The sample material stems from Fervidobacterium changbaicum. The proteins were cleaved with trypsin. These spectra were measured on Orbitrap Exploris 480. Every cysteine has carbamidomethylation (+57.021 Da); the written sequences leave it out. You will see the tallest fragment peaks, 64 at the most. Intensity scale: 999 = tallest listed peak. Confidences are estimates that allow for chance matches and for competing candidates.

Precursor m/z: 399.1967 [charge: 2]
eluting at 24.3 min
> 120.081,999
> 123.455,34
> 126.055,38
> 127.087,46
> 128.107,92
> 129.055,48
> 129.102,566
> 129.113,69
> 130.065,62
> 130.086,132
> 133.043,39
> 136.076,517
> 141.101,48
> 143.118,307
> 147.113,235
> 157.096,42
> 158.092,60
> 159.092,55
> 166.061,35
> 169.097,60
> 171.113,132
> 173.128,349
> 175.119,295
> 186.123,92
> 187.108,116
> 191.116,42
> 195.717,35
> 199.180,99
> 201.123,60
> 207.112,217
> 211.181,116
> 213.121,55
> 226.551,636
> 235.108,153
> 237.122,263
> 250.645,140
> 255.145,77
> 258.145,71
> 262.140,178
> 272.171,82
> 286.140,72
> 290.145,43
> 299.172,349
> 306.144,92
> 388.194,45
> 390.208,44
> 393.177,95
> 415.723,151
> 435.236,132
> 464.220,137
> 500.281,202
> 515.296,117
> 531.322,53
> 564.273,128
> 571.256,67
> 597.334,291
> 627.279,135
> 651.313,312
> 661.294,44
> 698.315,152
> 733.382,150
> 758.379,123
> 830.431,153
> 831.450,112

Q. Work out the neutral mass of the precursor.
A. From (m/z − 1.00728) × 2 we get 796.379 Da.

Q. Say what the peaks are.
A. y1-H2O (129.102), y1-NH3 (130.086), Y immonium (136.076), a2 (143.118), y1 (147.113), b2 (171.113), y2 (262.140), int(AYA) (306.144), y3 (393.177), y4 (464.220), y5 (627.279), y6 (698.315)

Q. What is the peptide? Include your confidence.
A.
* VAYAMDK (confidence 99%)

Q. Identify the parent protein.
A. Peptide ABC transporter substrate-binding protein (CBS1_06675, A0ABX5QSF3), residues 335 to 341.

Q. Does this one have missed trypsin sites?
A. No, none.